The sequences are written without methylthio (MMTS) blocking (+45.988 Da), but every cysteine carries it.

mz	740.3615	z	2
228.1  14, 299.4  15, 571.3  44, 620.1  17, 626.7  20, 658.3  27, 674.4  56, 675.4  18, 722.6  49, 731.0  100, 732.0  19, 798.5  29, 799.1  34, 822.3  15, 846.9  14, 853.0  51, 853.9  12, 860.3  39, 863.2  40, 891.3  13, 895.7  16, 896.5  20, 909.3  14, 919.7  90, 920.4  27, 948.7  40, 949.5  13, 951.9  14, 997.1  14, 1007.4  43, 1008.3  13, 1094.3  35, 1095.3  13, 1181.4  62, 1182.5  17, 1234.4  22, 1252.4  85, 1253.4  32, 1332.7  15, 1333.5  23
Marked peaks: 571.3 y5; 658.3 y6 +S; 860.3 y8 +DS; 1007.4 y9 +F; 1094.3 y10 +S; 1181.4 y11 +S; 1252.4 y12 +A; 626.7 y12++; 620.1 b6; 822.3 b8 +DS; 909.3 b9 +S; 1234.4 b12 +PID; 1333.5 b13 +V; 891.3 b9-H2O; 228.1 b2 or y2-H2O; 731.0 prec-H2O++; 1008.3 y9 M+1; 1095.3 y10 M+1; 1182.5 y11 M+1; 1253.4 y12 M+1
Proposed sequence: NIASSFDSSPIDVK
Chance of being right: 0.90
Modifications: none; Chemical formula: C64H102N16O24; Calculated mass: 1478.7253 Da; Mass error: -11.4 ppm; Matched intensity: 52%; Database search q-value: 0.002; Protein: NADH-ubiquinone oxidoreductase 75 kDa subunit, mitochondrial (BEMITA_LOCUS10417, A0A9P0AHB5); Location: 677-690; Species: Bemisia tabaci; Neutral mass: 1478.708 Da; Order taken from the database: N1-I2, D7-S8, P10-D12

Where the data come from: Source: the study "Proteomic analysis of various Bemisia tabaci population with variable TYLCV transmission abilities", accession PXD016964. The sample derives from Bemisia tabaci. Proteins were cut into peptides with trypsin. The mass spectrometer used for acquisition was LTQ Orbitrap Velos. Expect fragment mass errors of up to 0.5 m/z.